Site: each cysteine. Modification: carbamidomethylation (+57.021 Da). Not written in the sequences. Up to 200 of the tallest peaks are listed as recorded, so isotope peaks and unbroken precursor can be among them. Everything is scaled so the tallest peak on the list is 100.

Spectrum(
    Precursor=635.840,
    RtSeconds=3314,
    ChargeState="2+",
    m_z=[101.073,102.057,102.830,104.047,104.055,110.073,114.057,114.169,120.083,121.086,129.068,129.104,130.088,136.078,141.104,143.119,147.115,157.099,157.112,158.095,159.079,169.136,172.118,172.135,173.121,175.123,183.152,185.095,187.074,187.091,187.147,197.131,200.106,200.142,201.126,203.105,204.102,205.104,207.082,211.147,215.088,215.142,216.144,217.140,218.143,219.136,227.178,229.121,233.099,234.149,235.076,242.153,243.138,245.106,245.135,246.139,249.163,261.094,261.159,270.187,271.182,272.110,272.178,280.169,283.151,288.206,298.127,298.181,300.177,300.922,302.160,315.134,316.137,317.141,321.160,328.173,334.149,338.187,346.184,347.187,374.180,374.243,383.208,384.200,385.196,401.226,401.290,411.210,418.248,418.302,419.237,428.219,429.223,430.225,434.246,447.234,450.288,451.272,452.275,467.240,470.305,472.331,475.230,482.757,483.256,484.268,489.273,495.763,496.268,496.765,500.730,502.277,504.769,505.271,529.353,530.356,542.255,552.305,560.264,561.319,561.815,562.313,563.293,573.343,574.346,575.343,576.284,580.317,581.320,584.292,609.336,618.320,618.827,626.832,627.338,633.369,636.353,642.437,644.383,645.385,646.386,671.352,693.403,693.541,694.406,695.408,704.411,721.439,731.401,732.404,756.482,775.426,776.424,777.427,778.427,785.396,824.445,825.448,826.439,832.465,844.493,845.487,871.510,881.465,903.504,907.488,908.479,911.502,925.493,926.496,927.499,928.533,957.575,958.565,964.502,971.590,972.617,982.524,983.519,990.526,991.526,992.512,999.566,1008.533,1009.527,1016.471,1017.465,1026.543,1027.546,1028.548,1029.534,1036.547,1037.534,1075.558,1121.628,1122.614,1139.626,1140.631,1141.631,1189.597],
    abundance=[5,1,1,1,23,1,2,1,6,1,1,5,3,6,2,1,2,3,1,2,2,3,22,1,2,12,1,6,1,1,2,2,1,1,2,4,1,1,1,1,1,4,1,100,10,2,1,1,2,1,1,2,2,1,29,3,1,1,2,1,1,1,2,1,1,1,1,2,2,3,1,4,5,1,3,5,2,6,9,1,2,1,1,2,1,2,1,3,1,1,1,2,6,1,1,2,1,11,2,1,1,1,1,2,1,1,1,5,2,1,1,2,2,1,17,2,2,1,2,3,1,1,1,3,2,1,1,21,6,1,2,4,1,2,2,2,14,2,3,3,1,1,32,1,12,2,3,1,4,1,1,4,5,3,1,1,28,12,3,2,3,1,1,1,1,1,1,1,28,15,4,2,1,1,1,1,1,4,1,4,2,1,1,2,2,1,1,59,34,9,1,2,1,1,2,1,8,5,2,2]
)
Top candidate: MLTTMIELYR
Match confidence: almost certain
Elemental formula: C56H95N13O16S2
Intensity explained: 66%
Cleavages seen: 9 of 9
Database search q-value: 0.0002
Source protein: Holliday junction branch migration complex subunit RuvB (ruvB, A0A2R8A1F0)
Neutral mass: 1269.665 Da
Ions assigned: 217.140 a2, 1026.543 y8, 1027.546 y8 13C, 693.403 y5, 245.135 b2, 925.493 y7, 824.445 y6, 104.055 immonium M, 580.317 y4, 926.496 y7 13C, 694.406 y5 13C, 175.123 y1, 825.448 y6 13C, 451.272 y3, 218.143 a2 13C, 1028.548 y8 13C2, 346.184 b3, 1139.626 y9, 185.095 int(TT-H2O), 429.223 b4-H2O, 338.187 y2, 581.320 y4 13C, 136.078 immonium Y, 316.137 int(TTM-H2O), 1140.631 y9 13C, 328.173 b3-H2O, 215.142 int(LT), 203.105 int(TT), 927.499 y7 13C2, 246.139 b2 13C, 321.160 y2-NH3, 447.234 b4, 1008.533 y8-H2O, 233.099 int(TM), 334.149 int(TTM), 197.131 int(LT-H2O), 187.147 int(LT-CO), 452.275 y3 13C, 695.408 y5 13C2, 1141.631 y9 13C2, 626.832 prec-H2O^2+, 627.338 prec-H2O^2+ 13C, 374.180 int(MIE), 1121.628 y9-H2O, 504.769 y8-H2O^2+, 243.138 int(IE), 158.095 y1-NH3, 560.264 b5-H2O, 205.104 int(TM-CO), 434.246 y3-NH3, 430.225 b4-H2O 13C, 505.271 y8-H2O^2+ 13C, 563.293 y4-NH3, 907.488 y7-H2O, 102.057 immonium E, 419.237 a4, 475.230 int(TMIE), 215.088 int(TM-H2O), 216.144 int(LT) 13C, 157.112 y1-H2O, 317.141 int(TTM-H2O) 13C, 347.187 b3 13C
Another precursor seems to contribute: DAQLLLEDIGGK/2 at m/z 636.35, with 147.115 y1, 187.074 b2, 261.159 y3, 315.134 b3, 374.243 y4, 428.219 b4, 489.273 y5, 618.320 y6, 731.401 y7, 844.493 y8, 957.575 y9

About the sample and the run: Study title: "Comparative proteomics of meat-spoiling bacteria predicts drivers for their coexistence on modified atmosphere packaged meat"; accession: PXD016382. Recorded for this sample: material: bacterial cells; medium: meat simulation medium; time: exponential growth phase. The sample was digested using trypsin. How were the spectra acquired? On Q Exactive HF-X, using HCD.